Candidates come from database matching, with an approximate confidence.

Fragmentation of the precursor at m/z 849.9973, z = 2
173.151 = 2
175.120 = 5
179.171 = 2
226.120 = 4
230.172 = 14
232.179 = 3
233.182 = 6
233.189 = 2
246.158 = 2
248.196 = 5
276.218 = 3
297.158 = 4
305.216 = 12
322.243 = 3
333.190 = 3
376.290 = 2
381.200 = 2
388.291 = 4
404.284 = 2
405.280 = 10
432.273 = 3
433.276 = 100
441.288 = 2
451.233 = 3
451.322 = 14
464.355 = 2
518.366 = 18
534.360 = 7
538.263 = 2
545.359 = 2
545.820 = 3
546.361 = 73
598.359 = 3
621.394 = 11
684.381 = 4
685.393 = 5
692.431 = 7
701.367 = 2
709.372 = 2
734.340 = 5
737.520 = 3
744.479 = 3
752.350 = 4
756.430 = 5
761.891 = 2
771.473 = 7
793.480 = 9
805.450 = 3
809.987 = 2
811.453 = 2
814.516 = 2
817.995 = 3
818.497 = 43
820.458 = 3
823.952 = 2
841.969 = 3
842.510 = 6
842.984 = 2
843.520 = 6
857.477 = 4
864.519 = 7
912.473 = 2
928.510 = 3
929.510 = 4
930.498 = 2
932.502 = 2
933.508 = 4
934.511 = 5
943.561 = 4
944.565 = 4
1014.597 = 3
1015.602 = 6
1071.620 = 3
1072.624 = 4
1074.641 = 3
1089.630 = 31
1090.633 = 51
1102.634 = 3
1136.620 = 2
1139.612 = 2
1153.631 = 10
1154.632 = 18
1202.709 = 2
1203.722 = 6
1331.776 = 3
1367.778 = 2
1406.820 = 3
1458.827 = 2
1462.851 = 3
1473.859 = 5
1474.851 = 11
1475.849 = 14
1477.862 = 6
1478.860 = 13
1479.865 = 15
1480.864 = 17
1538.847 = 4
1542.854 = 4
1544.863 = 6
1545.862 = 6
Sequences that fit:
* [+304.2071]-QIPQATASM[+15.9949]K[+304.2071]	99%
Modified residues: a TMTpro tag on the N-terminus, oxidation on M9 and a TMTpro tag on K10; Molecular formula: C61[13C]14H129N15[15N]4O22S; Monoisotopic mass: 1697.9631 Da; Error: +9.9 ppm; Matched intensity: 47%; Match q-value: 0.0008
Fragment ions:
- 297.16: internal PQA
- 305.22: intact tag
- 405.28: a1
- 433.28: b1
- 451.32: y1
- 518.37: a2
- 534.36: y2-CH4SO
- 546.36: b2
- 598.36: y2
- 621.39: y3-CH4SO
- 685.39: y3
- 692.43: y4-CH4SO
- 756.43: y4
- 771.47: b4
- 793.48: y5-CH4SO
- 814.52: a5
- 818.00: precursor-CH4SO^2
- 842.51: b5
- 857.48: y5
- 864.52: y6-CH4SO
- 928.51: y6
- 943.56: b6
- 1014.60: b7
- 1089.63: y8-CH4SO
- 1153.63: y8
- 1202.71: y9-CH4SO

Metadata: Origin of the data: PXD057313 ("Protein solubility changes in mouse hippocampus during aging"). This one is from Mus musculus. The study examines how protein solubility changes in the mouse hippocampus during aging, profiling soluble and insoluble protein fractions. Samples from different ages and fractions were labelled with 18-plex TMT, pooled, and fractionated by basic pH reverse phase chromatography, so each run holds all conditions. Experimental condition: run type: fraction series; material: hippocampus; fraction: 6. Enzyme used for proteolysis: trypsin. Fragmentation by HCD; spectra measured on Orbitrap Exploris 480.